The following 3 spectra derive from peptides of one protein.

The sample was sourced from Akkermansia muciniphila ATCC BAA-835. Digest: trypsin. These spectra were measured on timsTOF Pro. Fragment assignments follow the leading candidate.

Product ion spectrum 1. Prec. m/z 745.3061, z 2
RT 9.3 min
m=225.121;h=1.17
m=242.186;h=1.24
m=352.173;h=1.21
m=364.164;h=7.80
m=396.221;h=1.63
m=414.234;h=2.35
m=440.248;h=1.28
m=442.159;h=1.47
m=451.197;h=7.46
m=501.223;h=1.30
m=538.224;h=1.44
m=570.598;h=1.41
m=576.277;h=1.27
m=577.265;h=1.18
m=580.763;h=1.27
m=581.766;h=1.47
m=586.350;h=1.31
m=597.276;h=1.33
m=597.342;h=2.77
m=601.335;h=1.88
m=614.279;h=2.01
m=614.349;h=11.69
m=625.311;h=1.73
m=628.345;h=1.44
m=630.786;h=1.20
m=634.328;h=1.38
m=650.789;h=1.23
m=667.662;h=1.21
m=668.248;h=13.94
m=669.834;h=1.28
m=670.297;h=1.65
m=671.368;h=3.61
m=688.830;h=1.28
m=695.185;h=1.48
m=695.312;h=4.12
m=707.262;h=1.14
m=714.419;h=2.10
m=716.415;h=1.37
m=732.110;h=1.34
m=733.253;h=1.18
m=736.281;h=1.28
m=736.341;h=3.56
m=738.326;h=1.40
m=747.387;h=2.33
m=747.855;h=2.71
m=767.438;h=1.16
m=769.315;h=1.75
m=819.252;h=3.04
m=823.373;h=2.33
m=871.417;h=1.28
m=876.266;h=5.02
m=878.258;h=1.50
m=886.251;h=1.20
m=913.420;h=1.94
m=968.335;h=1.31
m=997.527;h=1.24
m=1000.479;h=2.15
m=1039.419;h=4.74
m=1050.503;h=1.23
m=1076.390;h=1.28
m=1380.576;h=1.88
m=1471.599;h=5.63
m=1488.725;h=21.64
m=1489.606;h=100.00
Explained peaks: 364.164 is y3 +C[+57.0215]GK | 451.197 is y4 +S | 668.248 is y6 +GC[+57.0215] | 876.266 is y8 +GC[+47.9847] | 242.186 is b2 +KL | 414.234 is b4 +GD | 614.349 is b6 +SL | 671.368 is b7 +G | 1039.419 is b10 +C[+47.9847]GC[+57.0215] | 396.221 is b4-H2O | 1489.606 is parent
Proposed peptide: KLGDSLGC[+47.9847]GC[+57.0215]SC[+57.0215]GK, probability 90%

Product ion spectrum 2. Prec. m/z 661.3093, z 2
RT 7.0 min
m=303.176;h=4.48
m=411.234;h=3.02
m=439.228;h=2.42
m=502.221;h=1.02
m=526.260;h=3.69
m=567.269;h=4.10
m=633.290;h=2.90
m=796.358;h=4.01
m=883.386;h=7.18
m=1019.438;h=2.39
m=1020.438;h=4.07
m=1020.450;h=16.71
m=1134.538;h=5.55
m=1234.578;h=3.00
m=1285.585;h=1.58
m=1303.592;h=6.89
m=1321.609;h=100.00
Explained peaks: 303.176 is y2 +QR | 633.290 is y5 +TND | 796.358 is y6 +Y | 883.386 is y7 +S | 1020.450 is y8 +H | 567.269 is y9^2+ +I | 1234.578 is y10 +T | 439.228 is b4 | 526.260 is b5 +S | 1019.438 is b9 | 411.234 is a4 | 1321.609 is parent
Proposed peptide: STIHSYTNDQR, probability 99%

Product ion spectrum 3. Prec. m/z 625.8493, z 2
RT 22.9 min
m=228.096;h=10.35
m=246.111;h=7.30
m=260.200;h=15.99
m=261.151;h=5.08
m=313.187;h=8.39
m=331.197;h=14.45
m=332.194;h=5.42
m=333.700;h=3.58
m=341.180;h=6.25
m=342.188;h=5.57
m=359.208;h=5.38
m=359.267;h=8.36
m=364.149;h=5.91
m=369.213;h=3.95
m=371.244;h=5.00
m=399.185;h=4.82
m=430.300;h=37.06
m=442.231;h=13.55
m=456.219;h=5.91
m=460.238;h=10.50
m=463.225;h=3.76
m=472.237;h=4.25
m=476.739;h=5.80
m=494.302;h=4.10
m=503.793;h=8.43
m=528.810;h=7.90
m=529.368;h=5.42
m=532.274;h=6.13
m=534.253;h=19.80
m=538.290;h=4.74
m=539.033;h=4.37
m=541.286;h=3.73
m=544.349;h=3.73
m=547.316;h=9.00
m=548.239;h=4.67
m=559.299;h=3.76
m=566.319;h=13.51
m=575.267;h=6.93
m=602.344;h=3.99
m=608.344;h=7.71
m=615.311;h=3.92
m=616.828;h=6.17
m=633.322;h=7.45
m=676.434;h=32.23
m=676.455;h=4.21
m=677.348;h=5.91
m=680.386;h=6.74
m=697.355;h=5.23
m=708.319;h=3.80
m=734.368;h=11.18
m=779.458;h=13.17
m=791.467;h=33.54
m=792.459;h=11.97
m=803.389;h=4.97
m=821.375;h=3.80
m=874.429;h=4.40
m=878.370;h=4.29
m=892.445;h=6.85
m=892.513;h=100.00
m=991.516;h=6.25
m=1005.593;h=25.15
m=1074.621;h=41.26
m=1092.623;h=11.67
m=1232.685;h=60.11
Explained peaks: 260.200 is y2 +LK | 359.267 is y3 +V | 430.300 is y4 +A | 529.368 is y5 +V | 676.434 is y6 +F | 791.467 is y7 +D | 892.513 is y8 +T | 1005.593 is y9 +L | 1092.623 is y10 +S | 246.111 is b3 +TGS | 460.238 is b5 +LT | 575.267 is b6 +D | 892.445 is b9 +FVA | 991.516 is b10 +V | 494.302 is y9-H2O^2+ | 1074.621 is y10-H2O | 566.319 is y11-H2O^2+ | 228.096 is b3-H2O | 341.180 is b4-H2O | 442.231 is b5-H2O | 803.389 is b8-H2O | 874.429 is b9-H2O | 364.149 is internal-TDF
Proposed peptide: TGSLTDFVAVLK, probability 99%

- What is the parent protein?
  Glyceraldehyde-3-phosphate dehydrogenase (Amuc_1417, B2UKW7).

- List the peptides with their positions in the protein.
  STIHSYTNDQR (175-185), TGSLTDFVAVLK (237-248), KLGDSLGCGCSCGK (328-341).

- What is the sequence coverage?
  37 of the 341 residues, or 11%.